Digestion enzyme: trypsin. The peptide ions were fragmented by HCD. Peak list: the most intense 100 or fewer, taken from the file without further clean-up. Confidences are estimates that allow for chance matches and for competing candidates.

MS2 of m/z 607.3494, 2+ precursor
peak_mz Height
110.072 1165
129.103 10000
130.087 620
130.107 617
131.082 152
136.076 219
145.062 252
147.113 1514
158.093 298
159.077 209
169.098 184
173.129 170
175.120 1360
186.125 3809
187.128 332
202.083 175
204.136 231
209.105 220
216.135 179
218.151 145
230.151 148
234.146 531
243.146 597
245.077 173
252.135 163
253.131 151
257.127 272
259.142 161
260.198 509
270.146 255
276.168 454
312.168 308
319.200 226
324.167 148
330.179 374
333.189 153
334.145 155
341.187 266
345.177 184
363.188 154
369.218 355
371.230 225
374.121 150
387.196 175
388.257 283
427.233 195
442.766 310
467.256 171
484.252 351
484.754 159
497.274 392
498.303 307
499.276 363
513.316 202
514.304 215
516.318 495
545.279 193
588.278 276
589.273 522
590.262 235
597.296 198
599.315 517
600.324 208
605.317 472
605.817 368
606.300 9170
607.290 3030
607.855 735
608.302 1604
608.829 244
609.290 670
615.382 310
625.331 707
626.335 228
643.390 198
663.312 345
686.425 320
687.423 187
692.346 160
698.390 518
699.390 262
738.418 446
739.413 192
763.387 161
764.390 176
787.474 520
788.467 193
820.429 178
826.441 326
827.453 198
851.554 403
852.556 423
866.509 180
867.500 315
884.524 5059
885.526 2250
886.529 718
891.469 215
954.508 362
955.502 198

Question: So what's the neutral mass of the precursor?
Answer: 1212.684 Da = 2 × (m/z − 1.00728).

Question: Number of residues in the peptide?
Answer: A total of 12 residues.

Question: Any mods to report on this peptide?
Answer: None.

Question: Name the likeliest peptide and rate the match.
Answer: SGGKPTAVQQIK
Estimated probability: 0.99

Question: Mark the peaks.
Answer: y1-H2O at 129.10, y1-NH3 at 130.09, y1-H2O 13C at 130.11, b2 at 145.06, y1 at 147.11, b3 at 202.08, internal GGK at 243.15, internal PTA-H2O at 252.14, y2 at 260.20, internal PTA at 270.15, b4-H2O at 312.17, b4 at 330.18, b8-NH3^2 at 341.19, internal PTAV at 369.22, y3-NH3 at 371.23, y3 at 388.26, b5 at 427.23, y8^2 at 442.77, internal PTAVQ at 497.27, y9-NH3^2 at 498.30, y4 at 516.32, b7 at 599.32, b7 13C at 600.32, y5 at 615.38, internal PTAVQQ at 625.33, internal PTAVQQ 13C at 626.34, y6 at 686.43, y6 13C at 687.42, b8 at 698.39, b8 13C at 699.39, y7 at 787.47, b9 at 826.44, y8-H2O at 866.51, y8-NH3 at 867.50, y8 at 884.52, y8 13C at 885.53, y8 13C2 at 886.53, b10 at 954.51